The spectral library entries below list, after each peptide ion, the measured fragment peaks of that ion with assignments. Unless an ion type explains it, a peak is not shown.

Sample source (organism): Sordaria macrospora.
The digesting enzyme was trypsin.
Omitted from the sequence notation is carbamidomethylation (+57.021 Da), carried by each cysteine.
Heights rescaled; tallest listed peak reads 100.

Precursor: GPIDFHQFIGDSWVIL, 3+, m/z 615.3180
<peaks>
132.102 (18) (y1)
155.081 (12) (b2)
159.092 (100) (imm W)
240.171 (4) (a3)
245.185 (38) (y2)
383.190 (5) (b4)
400.163 (4) (int(DFH))
942.443 (10) (b8)
1055.519 (7) (b9)
1112.572 (6) (b10)
1227.603 (6) (b11)
1296.602 (15) (b12-H2O)
1297.586 (19) (b12-NH3)
1314.587 (8) (b12)
</peaks>
Match probability: 0.99